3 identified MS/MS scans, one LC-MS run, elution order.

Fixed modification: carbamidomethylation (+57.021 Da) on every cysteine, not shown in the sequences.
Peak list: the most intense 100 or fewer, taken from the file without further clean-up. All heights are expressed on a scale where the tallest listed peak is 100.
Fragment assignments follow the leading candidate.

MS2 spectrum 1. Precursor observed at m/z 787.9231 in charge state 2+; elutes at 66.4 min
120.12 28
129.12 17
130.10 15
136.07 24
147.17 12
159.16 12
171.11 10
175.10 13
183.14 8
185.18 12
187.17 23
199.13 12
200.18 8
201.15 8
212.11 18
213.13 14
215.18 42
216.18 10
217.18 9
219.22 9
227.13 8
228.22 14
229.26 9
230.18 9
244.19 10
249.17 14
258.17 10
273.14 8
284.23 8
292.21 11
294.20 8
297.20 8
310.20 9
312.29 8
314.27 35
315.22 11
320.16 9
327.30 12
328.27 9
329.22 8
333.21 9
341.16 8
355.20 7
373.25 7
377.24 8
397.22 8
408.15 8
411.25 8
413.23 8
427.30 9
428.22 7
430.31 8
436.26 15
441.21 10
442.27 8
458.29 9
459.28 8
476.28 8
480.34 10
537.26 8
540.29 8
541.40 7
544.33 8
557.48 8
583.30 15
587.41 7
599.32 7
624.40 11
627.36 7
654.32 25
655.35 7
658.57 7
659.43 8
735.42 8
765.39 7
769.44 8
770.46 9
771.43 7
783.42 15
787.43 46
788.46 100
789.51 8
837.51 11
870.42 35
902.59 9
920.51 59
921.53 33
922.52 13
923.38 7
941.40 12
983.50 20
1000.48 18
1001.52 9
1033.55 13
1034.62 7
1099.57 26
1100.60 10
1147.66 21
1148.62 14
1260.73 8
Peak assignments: 147.17 y1 +K, 294.20 y2 +F, 480.34 y3 +W, 537.26 y4 +G, 624.40 y5 +S, 920.51 y8 +PAQ, 1033.55 y9 +L, 1147.66 y10 +N, 1260.73 y11 +I, 215.18 b2 +DV, 314.27 b3 +V, 427.30 b4 +I, 541.40 b5 +N, 654.32 b6 +L, 129.12 y1-H2O, 735.42 y6-NH3, 187.17 a2, 120.12 imm. F, 159.16 imm. W, 655.35 b6 M+1, 921.53 y8 M+1, 1034.62 y9 M+1, 1148.62 y10 M+1
Hits:
1. DVVINLPAQSGWFK picked at isotope +1, probability 0.99
PTMs: none
Observed mass: 1573.832 Da (M+1 peak)

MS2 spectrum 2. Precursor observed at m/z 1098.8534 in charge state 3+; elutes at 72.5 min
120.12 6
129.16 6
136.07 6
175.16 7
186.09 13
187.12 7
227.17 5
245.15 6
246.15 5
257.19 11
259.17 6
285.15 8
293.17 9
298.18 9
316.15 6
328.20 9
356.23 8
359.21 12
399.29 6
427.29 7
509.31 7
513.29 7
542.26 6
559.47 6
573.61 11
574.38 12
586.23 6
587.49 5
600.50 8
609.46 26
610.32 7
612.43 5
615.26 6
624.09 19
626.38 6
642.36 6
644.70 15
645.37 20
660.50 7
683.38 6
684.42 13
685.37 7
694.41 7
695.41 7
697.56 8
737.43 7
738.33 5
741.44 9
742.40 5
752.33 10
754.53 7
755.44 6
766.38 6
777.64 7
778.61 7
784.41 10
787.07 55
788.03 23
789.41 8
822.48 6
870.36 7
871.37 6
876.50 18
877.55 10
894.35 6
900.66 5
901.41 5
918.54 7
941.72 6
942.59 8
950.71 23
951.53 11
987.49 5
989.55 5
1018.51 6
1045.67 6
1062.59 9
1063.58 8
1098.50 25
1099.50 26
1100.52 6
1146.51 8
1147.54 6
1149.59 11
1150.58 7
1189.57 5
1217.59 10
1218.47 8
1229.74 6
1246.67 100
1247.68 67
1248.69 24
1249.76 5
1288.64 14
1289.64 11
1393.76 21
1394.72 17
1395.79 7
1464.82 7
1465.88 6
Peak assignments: 175.16 y1 +R, 359.21 y3 +LA, 559.47 y5 +SI, 660.50 y6 +T, 789.41 y7 +E, 876.50 y8 +S, 1062.59 y9 +W, 1149.59 y10 +S, 1246.67 y11 +P, 624.09 y11++, 1393.76 y12 +F, 697.56 y12++, 1464.82 y13 +A, 626.38 b6, 741.44 b7 +D, 870.36 b8 +E, 1146.51 b10 +M(+15.99)E, 1217.59 b11 +A, 1288.64 b12 +A, 787.07 b15++ +VNA, 822.48 b16++ +A, 950.71 b19++ +ANA, 298.18 a3, 1189.57 a11, 609.46 b11++ or b6-NH3, 120.12 imm. F, 742.40 b7 M+1, 877.55 y8 M+1, 1147.54 b10 M+1, 1150.58 y10 M+1, 1218.47 b11 M+1, 1247.68 y11 M+1, 1289.64 b12 M+1, 1394.72 y12 M+1, 1465.88 y13 M+1
Hits:
1. VPEATQDEM(+15.99)EAAVNAAANAFPSWSETSILAR picked at isotope +2, probability 0.98
PTMs: oxidation on M9
Source protein: methylmalonate-semialdehyde dehydrogenase (CoA acylating) (A0A913X591)
Location: 59-89
Observed mass: 3293.538 Da (M+2 peak)

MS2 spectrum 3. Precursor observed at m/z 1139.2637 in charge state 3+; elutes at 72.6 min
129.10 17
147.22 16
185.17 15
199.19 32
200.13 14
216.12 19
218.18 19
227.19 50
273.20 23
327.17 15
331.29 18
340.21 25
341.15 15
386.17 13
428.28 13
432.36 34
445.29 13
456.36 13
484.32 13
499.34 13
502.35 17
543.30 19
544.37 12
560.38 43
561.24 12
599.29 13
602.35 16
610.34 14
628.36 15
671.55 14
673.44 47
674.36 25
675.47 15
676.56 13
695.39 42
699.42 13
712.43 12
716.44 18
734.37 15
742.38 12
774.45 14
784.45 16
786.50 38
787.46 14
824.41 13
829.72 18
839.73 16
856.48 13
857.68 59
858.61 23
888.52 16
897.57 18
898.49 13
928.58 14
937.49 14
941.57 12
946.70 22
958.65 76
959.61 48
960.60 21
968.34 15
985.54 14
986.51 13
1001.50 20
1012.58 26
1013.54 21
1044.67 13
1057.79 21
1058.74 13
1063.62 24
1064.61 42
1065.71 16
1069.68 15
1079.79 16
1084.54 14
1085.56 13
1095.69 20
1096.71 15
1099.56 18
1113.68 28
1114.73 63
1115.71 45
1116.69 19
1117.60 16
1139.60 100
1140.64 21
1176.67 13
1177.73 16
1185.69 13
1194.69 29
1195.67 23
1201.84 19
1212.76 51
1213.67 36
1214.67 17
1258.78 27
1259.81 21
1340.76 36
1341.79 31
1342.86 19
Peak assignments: 147.22 y1 +K, 218.18 y2 +A, 331.29 y3 +L, 432.36 y4 +T, 560.38 y5 +Q, 673.44 y6 +L, 786.50 y7 +L, 958.65 y9 +TA, 1057.79 y10 +V, 1114.73 y11 +G, 1201.84 y12 +S, 1258.78 y13 +G, 1063.62 y31+++, 227.19 b2 +IL, 340.21 b3 +I, 897.57 b8, 1012.58 b9 +D, 1113.68 b10 +T, 1212.76 b11 +V, 1340.76 b12 +Q, 129.10 y1-H2O, 941.57 y9-NH3, 716.44 b7-H2O, 1194.69 b11-H2O, 199.19 a2, 857.68 b16++ or y8, 561.24 y5 M+1, 674.36 y6 M+1, 787.46 y7 M+1, 898.49 b8 M+1, 959.61 y9 M+1, 1013.54 b9 M+1, 1058.74 y10 M+1, 1115.71 y11 M+1, 1195.67 b11-H2O M+1, 1213.67 b11 M+1, 1341.79 b12 M+1
Hits:
1. ILIIGSHYDTVQTTNGVDDNGSGVTALLQTLAK picked at isotope +1, probability 0.85
2. ILIIGSHYDTVQTTNGVDDN(+0.98)GSGVTALLQTLAK, probability 0.05
3. ILIIGSHYDTVQTTN(+0.98)GVDDNGSGVTALLQTLAK, probability 0.05
A deamidated peptide is hard to tell from a heavier isotope of the unmodified one.
PTMs: none
Observed mass: 3414.769 Da (M+1 peak)

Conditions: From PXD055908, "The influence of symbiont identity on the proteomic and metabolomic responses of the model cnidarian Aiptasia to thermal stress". Organism: Exaiptasia diaphana. Digested with trypsin. Instrument: Orbitrap Fusion Lumos, HCD. Low-resolution MS/MS; allow 0.5 m/z on fragment masses.